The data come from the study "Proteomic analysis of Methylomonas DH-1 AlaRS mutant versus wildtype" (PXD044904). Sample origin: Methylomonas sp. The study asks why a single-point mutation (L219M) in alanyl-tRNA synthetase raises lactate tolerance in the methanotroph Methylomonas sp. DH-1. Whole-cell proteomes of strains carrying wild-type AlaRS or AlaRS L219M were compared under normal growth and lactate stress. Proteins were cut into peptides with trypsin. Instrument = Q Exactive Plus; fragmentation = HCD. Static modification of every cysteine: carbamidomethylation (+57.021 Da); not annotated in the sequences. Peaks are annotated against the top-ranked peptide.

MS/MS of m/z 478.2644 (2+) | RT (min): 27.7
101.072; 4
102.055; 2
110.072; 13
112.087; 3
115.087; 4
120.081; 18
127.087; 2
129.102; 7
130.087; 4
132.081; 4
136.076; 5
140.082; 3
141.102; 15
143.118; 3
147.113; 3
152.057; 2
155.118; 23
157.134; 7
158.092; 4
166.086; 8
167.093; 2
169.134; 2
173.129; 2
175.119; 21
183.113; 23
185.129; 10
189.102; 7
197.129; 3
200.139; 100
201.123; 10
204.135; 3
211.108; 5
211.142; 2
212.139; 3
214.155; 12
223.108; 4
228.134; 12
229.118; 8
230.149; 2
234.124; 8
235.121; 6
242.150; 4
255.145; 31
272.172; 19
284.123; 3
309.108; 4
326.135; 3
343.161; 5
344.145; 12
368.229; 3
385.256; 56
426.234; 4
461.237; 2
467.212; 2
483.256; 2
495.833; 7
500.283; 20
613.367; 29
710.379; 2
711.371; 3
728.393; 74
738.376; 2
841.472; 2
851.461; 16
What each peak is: {"175.119": "y1+ +R", "272.172": "y2+ +P", "385.256": "y3+ +L", "500.283": "y4+ +D", "613.367": "y5+ +I", "728.393": "y6+ +D", "841.472": "y7+ +I", "228.134": "b2+ +NI", "343.161": "b3+ +D", "158.092": "y1-NH3+", "255.145": "y2-NH3+", "368.229": "y3-NH3+", "483.256": "y4-NH3+", "710.379": "y6-H2O+", "711.371": "y6-NH3+", "211.108": "b2-NH3+", "326.135": "b3-NH3+", "200.139": "a2+", "201.123": "internal ID-CO", "211.142": "internal LP", "229.118": "internal ID", "344.145": "internal DID", "112.087": "R-NH3 immonium"}
Best candidate: NIDIDLPR
Est. probability: 80%
Runners-up: NIDLDLPR, probability 20%